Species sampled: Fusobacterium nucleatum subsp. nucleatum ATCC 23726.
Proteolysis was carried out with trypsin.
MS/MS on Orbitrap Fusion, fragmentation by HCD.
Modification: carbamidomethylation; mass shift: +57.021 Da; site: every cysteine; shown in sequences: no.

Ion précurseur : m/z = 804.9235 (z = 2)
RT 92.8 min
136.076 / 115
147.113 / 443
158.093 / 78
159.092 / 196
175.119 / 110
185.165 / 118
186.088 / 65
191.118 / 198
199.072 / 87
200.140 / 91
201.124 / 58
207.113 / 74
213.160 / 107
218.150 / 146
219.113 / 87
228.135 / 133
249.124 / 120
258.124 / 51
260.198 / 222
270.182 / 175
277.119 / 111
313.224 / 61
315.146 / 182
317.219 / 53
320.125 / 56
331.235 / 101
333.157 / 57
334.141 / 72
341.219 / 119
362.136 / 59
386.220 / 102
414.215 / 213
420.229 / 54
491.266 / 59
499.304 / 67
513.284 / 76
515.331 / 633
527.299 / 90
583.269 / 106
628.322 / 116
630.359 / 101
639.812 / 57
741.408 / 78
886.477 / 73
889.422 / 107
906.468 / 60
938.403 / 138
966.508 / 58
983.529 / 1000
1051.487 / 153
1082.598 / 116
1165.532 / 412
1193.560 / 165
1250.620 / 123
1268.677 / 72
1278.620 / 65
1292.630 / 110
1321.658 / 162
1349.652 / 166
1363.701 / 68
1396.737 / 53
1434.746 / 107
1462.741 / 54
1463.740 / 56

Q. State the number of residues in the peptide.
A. 13 amino acid residues.

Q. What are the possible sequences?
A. FEFNRDELNLALK (0.99)

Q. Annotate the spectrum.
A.
y1	147.113
a2	249.124
y2	260.198
b2	277.119
y3-H2O	313.224
y3	331.235
LNL internal	341.219
b9^2	583.269
b10^2	639.812
b7	938.403
b8	1051.487
b9	1165.532
a10	1250.620
b10	1278.620
a11	1321.658
b11	1349.652
a12	1434.746
b12	1462.741
b12+i	1463.740
Probable second peptide in the scan: AFDGVDYVIHAAAMK, 2+, precursor 804.40. Ions: b2 219.113, b3 334.141, y4 420.229, y5 491.266, y6 628.322, y7 741.408